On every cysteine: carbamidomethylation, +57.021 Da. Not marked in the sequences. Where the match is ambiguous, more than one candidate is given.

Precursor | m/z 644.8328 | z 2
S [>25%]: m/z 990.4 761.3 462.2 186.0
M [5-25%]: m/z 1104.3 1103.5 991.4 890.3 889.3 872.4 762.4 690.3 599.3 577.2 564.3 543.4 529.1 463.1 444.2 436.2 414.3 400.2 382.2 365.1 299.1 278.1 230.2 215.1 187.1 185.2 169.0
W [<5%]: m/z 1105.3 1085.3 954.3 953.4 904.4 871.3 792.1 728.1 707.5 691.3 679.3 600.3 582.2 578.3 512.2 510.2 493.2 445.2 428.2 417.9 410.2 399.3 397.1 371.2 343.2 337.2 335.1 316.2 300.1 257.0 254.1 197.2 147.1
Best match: GQLTQAIDPSMK
Confidence: 0.99
Next best: n/a
Theoretical neutral mass: 1287.6493 Da
Intensity explained: 78%
Bond coverage: 10 of 11
Protein: Large ribosomal subunit protein uL6 (rplF, D6GQ57)
Residues: 32-43
Protein's organism: Filifactor alocis
Order not fixed by the main ion series: G1-Q2
Interpreted peaks: 462.2: y4; 186.0: b2; 990.4: y9; 761.3: y7; 690.3: y6; 889.3: y8; 1103.5: y10; 299.1: b3; 577.2: y5; 463.1: y4 isotope; 991.4: y9 isotope; 169.0: b2-NH3; 762.4: y7 isotope; 1104.3: y10 isotope; 872.4: y8-NH3; 890.3: y8 isotope; 543.4: y10-H2O++; 278.1: y2; 444.2: y4-H2O; 365.1: y3; 382.2: b4-H2O; 400.2: b4; 599.3: b6; 578.3: y5 isotope; 510.2: b5-H2O; 147.1: y1; 582.2: b6-NH3; 691.3: y6 isotope

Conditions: This one is from Filifactor alocis. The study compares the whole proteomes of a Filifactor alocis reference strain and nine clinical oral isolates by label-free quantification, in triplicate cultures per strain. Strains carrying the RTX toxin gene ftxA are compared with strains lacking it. Conditions of this sample: material: cells; medium: fastidious anaerobe agar; time: 3 days; extract: tryptic digest (PreOmics iST). Cleavage enzyme: trypsin. Mass spectrometer Orbitrap Fusion, fragmentation HCD. Low-resolution MS/MS; allow 0.5 m/z on fragment masses.